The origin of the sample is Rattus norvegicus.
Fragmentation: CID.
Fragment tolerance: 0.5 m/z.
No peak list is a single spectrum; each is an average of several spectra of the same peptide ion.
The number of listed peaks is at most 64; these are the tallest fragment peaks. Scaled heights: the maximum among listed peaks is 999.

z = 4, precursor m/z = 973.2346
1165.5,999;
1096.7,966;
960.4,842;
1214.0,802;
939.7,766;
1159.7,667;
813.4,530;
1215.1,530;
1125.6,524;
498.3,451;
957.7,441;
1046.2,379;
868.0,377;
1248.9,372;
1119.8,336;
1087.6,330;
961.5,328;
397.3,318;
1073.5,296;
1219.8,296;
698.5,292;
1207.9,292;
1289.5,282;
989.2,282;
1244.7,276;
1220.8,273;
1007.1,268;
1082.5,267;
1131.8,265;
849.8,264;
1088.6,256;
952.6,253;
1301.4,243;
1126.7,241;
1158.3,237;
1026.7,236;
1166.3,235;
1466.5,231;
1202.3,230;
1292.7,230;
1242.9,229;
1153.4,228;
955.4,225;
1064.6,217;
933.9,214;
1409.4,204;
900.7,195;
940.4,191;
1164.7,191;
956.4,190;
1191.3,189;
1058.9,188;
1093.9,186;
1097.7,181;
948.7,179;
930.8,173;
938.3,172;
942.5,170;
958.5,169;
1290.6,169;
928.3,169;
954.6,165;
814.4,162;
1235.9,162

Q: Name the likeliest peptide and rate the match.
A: VMAVDALASSHPLSSPANEVNTPAQISELFDSITYSK
Probability: 99%

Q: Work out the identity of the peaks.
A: 1096.7 = b22++, 960.4 = y8, 939.7 = b19++, 813.4 = y7, 1125.6 = y32+++, 498.3 = y4, 957.7 = y17++, 1046.2 = b21++, 1087.6 = b22-H2O++, 961.5 = y8 13C, 397.3 = y3, 1073.5 = y9, 698.5 = y6, 1289.5 = y11, 989.2 = b20++, 1244.7 = b25++, 1007.1 = y18++, 1082.5 = b11, 1301.4 = b26++, 1292.7 = b13, 1064.6 = b11-H2O or y30+++, 1409.4 = b28++, 900.7 = y16++, 942.5 = y8-H2O, 1290.6 = y11 13C, 814.4 = y7 13C

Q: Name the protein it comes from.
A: Aminopeptidase N (Anpep, P15684), residues 442 to 478.

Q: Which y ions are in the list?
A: y3, y4, y6, y7, y8, y9, y11, y16, y17, y18 and y32.

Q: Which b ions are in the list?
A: b11, b13, b19, b20, b21, b22, b25, b26 and b28.